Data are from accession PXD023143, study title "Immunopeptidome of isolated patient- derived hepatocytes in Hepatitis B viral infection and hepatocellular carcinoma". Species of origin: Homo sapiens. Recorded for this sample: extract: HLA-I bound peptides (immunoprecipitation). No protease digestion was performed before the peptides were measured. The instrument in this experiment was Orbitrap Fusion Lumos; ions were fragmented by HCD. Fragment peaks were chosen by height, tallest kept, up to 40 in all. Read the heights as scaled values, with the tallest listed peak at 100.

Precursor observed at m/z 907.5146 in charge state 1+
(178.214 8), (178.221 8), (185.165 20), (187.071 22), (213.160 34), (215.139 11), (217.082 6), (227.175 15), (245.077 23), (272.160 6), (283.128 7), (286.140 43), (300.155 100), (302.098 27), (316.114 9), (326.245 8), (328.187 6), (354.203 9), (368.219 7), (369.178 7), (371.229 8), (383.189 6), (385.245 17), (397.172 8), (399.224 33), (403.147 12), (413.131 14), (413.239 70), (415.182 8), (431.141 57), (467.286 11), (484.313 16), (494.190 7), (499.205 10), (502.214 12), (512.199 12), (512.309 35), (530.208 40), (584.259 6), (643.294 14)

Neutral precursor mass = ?
906.507 Da, where the mass equals 1 times (m/z − 1.00728).

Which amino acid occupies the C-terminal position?
Tyrosine (Y).

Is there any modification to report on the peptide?
Modifications to report: none.

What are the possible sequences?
{"GEILVITY": "99%"}

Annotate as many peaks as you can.
- 187.071: b2
- 272.160: a3
- 283.128: y2
- 300.155: b3
- 326.245: internal-ILV
- 385.245: a4
- 413.239: b4
- 484.313: a5
- 512.309: b5

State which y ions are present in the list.
y2.

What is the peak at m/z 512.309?
m/z 512.309 corresponds to b5, i.e. the first 5 residues (GEILV), charge 1+.